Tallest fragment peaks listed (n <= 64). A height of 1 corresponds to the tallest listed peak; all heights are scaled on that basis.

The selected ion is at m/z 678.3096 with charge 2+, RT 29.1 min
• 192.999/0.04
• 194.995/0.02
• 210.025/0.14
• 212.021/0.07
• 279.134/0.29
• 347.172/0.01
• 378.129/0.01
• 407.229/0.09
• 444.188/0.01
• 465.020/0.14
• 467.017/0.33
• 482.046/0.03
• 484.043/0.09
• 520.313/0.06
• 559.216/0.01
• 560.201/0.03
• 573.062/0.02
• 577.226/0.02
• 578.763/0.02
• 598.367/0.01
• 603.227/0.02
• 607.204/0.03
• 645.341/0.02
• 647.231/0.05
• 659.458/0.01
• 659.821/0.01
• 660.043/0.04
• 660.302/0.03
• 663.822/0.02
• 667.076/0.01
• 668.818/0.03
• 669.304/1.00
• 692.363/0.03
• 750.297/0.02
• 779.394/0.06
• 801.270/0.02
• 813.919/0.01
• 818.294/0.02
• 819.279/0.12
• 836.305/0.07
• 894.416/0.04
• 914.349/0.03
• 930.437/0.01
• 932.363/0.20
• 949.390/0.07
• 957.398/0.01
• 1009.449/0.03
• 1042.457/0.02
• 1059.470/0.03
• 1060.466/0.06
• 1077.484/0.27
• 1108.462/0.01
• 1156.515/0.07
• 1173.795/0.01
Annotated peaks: [(279.134, "y2 +PY"), (407.229, "y3 +K"), (520.313, "y4 +L"), (692.363, "y6 +GD"), (779.394, "y7 +S"), (894.416, "y8 +D"), (1009.449, "y9 +D"), (1156.515, "y10 +F"), (578.763, "y10(2+)"), (347.172, "b3 +QAF"), (577.226, "b5 +DD"), (836.305, "b8 +SGD"), (949.390, "b9 +L"), (1077.484, "b10 +K"), (444.188, "b4-H2O"), (559.216, "b5-H2O"), (560.201, "b5-NH3"), (647.231, "b6-NH3"), (818.294, "b8-H2O"), (819.279, "b8-NH3"), (932.363, "b9-NH3"), (1059.470, "b10-H2O"), (1060.466, "b10-NH3"), (669.304, "precursor-H2O(2+)"), (378.129, "internal FDD")]
Proposed peptides:
* QAFDDSGDLKPY (high, 99%)
Modified residues: none | Calculated mass: 1354.6041 Da | Mass error: +0.4 ppm | Share of listed intensity explained: 68% | Backbone bonds with an ion: 8 of 11 | Specificity: one end was not made by the enzyme | Order taken from the database: Q1-A2, G7-D8, P11-Y12

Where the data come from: Source species: Staphylococcus aureus. Protein digestion was performed with trypsin. Instrument used: LTQ Orbitrap. Fragmentation used: CID.